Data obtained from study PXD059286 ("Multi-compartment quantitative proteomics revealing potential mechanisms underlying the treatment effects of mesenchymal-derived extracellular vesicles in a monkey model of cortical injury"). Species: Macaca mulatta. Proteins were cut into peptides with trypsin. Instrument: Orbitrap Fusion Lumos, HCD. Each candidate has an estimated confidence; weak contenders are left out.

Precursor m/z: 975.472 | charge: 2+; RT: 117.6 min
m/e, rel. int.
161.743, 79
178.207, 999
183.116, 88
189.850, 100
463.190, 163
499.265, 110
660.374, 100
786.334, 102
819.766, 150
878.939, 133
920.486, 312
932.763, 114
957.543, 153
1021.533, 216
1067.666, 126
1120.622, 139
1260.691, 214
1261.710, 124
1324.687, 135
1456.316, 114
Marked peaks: 920.49 = y8; 1021.53 = y9; 1120.62 = y10; 1324.69 = y12; 463.19 = b4; 1260.69 = y12-CH4SO
Possible identities:
1) M[+15.9949]SLDYGFVTPLTSM[+15.9949]SIR [90%]
Molecular formula: C85H136N20O28S2
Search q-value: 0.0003